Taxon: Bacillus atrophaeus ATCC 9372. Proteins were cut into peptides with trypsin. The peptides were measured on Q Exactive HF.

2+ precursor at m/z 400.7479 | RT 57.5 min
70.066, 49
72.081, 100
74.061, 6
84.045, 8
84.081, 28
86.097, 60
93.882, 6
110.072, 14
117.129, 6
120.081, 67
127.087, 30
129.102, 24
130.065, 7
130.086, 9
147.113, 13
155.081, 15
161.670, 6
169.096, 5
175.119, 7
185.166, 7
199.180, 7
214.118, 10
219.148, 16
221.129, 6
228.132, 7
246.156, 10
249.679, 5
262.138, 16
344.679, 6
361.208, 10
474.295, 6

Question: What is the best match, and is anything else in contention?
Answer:
1) VNLLVDK (0.98)

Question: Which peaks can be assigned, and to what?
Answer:
- y_1, 147.113
- y_2, 262.138
- y_3, 361.208
- y_4, 474.295
- b_2, 214.118
- y_1-H2O, 129.102
- y_1-NH3, 130.086
- immonium V, 72.081
- immonium K-NH3, 84.081
- immonium L/I, 86.097